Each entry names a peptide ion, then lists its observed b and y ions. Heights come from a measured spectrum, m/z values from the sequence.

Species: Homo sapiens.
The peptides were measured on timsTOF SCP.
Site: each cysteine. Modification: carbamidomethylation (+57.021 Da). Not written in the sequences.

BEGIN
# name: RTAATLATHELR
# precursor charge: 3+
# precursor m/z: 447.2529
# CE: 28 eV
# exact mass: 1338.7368
No.	m/z (Th)	Abund	label
1	258.156	0.13	b2
2	277.656	0.28	y4^2
3	288.203	0.36	y2
4	328.180	0.57	y5^2
5	329.193	0.47	b3
6	363.698	0.27	y6^2
7	393.727	0.22	b8^2
8	400.230	0.35	b4
9	417.246	0.37	y3
10	462.257	0.23	b9^2
11	501.278	0.89	b5
12	526.778	0.17	b10^2
13	554.305	0.33	y4
14	583.320	0.25	b11^2
15	614.362	0.23	b6
16	655.352	0.51	y5
17	685.399	0.63	b7
18	726.389	1.00	y6
19	786.447	0.37	b8
20	839.473	0.17	y7
21	923.506	0.11	b9
22	940.521	0.14	y8
23	1082.595	0.12	y10
END

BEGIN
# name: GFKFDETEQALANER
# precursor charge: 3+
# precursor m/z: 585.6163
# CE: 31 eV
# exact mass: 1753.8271
No.	m/z (Th)	Abund	label
1	298.147	0.21	b5^2
2	301.666	0.26	y5^2
3	304.162	0.14	y2
4	333.192	0.14	b3
5	401.214	0.25	y7^2
6	413.193	0.34	b7^2
7	418.204	0.21	y3
8	477.714	0.22	b8^2
9	480.261	0.09	b4
10	489.242	0.88	y4
11	541.743	0.27	b9^2
12	577.262	0.16	b10^2
13	595.287	0.27	b5
14	602.326	1.00	y5
15	673.363	0.73	y6
16	724.330	0.15	b6
17	726.344	0.14	b13^2
18	775.876	0.21	y13^2
19	801.421	0.37	y7
20	825.378	0.22	b7
21	930.464	0.16	y8
22	954.420	0.23	b8
23	1031.512	0.17	y9
24	1082.479	0.07	b9
25	1153.516	0.09	b10
END

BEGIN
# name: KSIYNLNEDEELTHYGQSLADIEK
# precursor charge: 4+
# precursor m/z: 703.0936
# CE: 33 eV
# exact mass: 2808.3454
No.	m/z (Th)	Abund	label
1	276.155	0.24	y2
2	329.218	0.61	b3
3	360.208	0.78	b6^2
4	492.282	0.51	b4
5	504.266	0.51	y4
6	539.264	0.55	b9^2
7	562.285	0.71	y10^2
8	575.304	0.52	y5
9	606.325	0.53	b5
10	630.815	0.85	y11^2
11	688.388	0.31	y6
12	719.409	1.00	b6
13	775.420	0.28	y7
14	802.402	0.48	y14^2
15	833.452	0.59	b7
16	866.923	0.52	y15^2
17	924.437	0.44	y16^2
18	925.434	0.43	b15^2
19	960.500	0.68	y9
20	962.494	0.49	b8
21	988.958	0.36	y17^2
22	1017.974	0.79	b17^2
23	1045.979	0.38	y18^2
24	1061.490	0.59	b18^2
END

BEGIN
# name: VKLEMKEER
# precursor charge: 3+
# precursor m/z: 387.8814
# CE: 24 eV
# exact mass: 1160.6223
No.	m/z (Th)	Abund	label
1	304.162	0.41	y2
2	346.673	0.97	y5^2
3	429.741	0.99	b7^2
4	433.204	0.84	y3
5	467.737	1.00	y7^2
6	470.297	0.39	b4
7	531.784	0.88	y8^2
8	561.299	0.64	y4
9	601.338	0.53	b5
10	692.340	0.67	y5
11	821.382	0.33	y6
12	934.466	0.33	y7
END

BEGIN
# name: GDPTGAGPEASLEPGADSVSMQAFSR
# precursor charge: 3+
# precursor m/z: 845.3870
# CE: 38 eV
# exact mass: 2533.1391
No.	m/z (Th)	Abund	label
1	371.156	0.32	b4
2	409.219	0.64	y3
3	428.178	0.67	b5
4	480.257	0.55	y4
5	499.215	0.35	b6
6	506.748	0.61	y9^2
7	556.236	0.32	b7
8	608.315	0.62	y5
9	676.817	1.00	y13^2
10	739.356	0.68	y6
11	741.338	0.60	y14^2
12	782.332	0.32	b9
13	797.880	0.83	y15^2
14	826.388	0.15	y7
15	841.396	0.76	y16^2
16	853.369	0.72	b10
17	925.456	0.24	y8
18	940.401	0.75	b11
19	1012.488	0.29	y9
20	1053.485	0.35	b12
21	1127.515	0.55	y10
22	1182.527	0.46	b13
23	1198.552	0.26	y11
24	1279.580	0.06	b14
25	1336.602	0.35	b15
26	1609.698	0.34	b18
END

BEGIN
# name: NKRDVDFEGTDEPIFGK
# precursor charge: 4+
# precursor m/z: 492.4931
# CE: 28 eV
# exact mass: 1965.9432
No.	m/z (Th)	Abund	label
1	281.173	0.76	y5^2
2	351.203	0.80	y3
3	364.688	0.88	b6^2
4	399.246	0.42	b3
5	438.222	0.88	b7^2
6	464.287	1.00	y4
7	502.743	0.52	b8^2
8	514.273	0.70	b4
9	531.254	0.68	b9^2
10	561.340	0.94	y5
11	613.342	0.44	b5
12	639.292	0.89	b11^2
13	690.382	0.28	y6
14	703.813	0.44	b12^2
15	728.369	0.50	b6
16	805.409	0.50	y7
17	875.437	0.31	b7
18	1004.480	0.30	b8
19	1061.501	0.47	b9
END

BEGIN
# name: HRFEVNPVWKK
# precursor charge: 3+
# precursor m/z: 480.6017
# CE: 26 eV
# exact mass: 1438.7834
No.	m/z (Th)	Abund	label
1	275.208	0.40	y2
2	285.643	0.78	b4^2
3	329.208	0.57	y5^2
4	335.177	0.51	b5^2
5	386.229	0.47	y6^2
6	392.198	1.00	b6^2
7	440.725	0.57	b7^2
8	461.287	0.58	y3
9	560.355	0.45	y4
10	570.278	0.35	b4
11	583.299	0.27	b9^2
12	657.408	0.18	y5
13	669.347	0.38	b5
14	783.390	0.29	b6
END

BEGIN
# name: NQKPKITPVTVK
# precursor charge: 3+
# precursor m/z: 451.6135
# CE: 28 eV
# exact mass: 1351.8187
No.	m/z (Th)	Abund	label
1	347.229	0.58	y3
2	371.204	0.45	b3
3	446.297	0.47	y4
4	491.818	0.59	y9^2
5	543.350	1.00	y5
6	596.352	0.29	b5
7	644.398	0.48	y6
8	757.482	0.42	y7
END

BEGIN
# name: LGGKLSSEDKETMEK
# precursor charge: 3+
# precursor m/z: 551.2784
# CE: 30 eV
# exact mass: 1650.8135
No.	m/z (Th)	Abund	label
1	276.155	0.51	y2
2	356.229	0.47	b4
3	383.194	0.71	y6^2
4	407.196	0.60	y3
5	440.708	0.70	y7^2
6	469.313	0.87	b5
7	508.244	0.92	y4
8	548.745	0.79	y9^2
9	572.796	0.08	b11^2
10	623.320	0.46	b12^2
11	637.286	0.54	y5
12	648.803	0.79	y11^2
13	688.840	0.87	b13^2
14	741.361	0.50	y13^2
15	753.361	1.00	b14^2
16	765.381	0.66	y6
17	769.872	0.75	y14^2
18	880.408	0.33	y7
19	887.447	0.35	b9
20	1183.515	0.75	y10
END